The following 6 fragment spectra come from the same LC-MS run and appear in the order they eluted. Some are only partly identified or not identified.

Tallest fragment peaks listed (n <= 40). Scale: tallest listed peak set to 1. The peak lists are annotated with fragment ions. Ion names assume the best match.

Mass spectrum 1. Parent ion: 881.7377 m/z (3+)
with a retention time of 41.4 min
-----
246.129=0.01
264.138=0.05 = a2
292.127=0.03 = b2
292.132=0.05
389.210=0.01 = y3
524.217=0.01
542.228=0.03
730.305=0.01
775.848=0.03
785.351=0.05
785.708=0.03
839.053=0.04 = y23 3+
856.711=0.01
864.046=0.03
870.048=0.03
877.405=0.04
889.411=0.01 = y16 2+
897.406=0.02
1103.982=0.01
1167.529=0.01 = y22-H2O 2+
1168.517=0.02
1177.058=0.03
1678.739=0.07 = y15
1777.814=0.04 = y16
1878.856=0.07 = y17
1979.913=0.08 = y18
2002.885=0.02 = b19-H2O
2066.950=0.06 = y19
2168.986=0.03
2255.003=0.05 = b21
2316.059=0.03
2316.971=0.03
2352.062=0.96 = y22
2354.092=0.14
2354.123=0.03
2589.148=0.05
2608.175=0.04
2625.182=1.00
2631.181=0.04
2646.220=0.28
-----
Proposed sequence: QYPSTSTTVEGH[Carbamidomethyl]TDSVGTDAYNQK, 25%

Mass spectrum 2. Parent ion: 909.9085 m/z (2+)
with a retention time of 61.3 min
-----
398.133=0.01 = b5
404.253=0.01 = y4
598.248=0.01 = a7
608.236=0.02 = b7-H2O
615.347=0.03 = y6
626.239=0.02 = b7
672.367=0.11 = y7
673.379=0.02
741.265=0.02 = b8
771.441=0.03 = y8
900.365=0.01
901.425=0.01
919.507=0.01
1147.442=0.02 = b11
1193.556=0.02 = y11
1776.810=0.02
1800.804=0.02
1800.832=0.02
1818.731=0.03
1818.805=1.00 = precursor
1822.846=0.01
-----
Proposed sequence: GAD[Dehydrated]GDEVDC[Carbamidomethyl]FVGPNLGSK, 15% or GADGD[Dehydrated]EVDC[Carbamidomethyl]FVGPNLGSK, 15%

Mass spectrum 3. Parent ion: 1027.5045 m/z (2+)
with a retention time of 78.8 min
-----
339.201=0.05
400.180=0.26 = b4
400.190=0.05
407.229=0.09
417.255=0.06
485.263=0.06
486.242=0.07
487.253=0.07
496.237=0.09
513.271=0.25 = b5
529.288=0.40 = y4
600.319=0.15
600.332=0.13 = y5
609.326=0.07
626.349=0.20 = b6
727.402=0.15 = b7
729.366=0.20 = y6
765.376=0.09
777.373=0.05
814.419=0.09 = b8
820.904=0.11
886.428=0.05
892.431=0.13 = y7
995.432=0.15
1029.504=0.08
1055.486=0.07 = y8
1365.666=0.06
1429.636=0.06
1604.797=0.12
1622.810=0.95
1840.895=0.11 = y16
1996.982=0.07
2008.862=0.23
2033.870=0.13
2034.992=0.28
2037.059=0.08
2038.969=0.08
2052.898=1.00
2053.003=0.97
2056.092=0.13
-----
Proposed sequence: [Carbamidomethyl]-GVEGIITSNAYYEAPWAR, 70%

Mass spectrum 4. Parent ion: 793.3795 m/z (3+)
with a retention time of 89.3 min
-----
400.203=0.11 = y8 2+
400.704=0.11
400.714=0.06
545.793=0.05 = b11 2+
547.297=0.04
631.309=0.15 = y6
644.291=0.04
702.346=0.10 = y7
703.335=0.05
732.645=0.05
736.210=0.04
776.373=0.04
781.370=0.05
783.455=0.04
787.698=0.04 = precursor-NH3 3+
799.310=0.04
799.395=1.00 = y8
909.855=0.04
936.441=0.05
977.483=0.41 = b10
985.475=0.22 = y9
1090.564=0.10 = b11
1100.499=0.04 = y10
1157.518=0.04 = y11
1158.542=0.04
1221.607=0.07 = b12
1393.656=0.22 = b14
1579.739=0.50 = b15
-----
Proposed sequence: IN[Ammonia-loss]GYHAPLGAIMGDWPAPDNSAK, 35%

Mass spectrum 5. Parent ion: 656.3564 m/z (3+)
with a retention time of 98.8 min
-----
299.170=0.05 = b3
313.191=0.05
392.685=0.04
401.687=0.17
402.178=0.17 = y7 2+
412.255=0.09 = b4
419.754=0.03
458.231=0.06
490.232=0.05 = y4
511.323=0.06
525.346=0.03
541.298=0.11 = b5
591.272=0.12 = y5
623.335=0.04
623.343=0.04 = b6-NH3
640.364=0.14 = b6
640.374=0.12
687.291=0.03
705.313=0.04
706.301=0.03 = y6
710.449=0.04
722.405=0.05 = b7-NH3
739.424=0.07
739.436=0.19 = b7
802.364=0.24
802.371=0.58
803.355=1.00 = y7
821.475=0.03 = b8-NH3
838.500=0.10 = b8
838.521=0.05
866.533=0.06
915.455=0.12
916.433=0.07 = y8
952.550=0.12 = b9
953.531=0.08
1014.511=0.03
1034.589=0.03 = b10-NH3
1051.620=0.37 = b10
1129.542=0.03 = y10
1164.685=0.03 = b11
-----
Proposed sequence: ANILEVVVNVIPN[Deamidated]TEGER, 60% or ANILEVVVN[Deamidated]VIPNTEGER, 25% or ANILEVVVNVIPNTEGER as its M+1 isotope, 10%

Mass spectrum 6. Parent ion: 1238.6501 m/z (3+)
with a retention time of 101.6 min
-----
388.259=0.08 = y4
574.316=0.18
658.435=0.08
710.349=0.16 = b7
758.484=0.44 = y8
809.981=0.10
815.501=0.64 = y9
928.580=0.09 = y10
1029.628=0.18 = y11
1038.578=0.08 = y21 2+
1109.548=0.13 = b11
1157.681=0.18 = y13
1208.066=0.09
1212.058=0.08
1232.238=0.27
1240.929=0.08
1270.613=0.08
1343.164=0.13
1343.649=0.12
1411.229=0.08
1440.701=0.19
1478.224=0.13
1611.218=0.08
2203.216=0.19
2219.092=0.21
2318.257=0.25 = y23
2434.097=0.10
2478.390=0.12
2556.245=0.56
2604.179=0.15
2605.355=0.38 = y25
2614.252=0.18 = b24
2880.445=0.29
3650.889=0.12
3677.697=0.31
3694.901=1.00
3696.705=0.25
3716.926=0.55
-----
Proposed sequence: NADPQLAQATVTWNQNTN[Deamidated]QFTLVGATIGTGVLAVAK, 30% or NADPQLAQATVTWN[Deamidated]QNTNQFTLVGATIGTGVLAVAK, 20% or NADPQLAQATVTWNQN[Deamidated]TNQFTLVGATIGTGVLAVAK, 20% or NADPQLAQATVTWNQNTNQ[Deamidated]FTLVGATIGTGVLAVAK, 5%

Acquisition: Digested with trypsin. The measurements were made on timsTOF HT.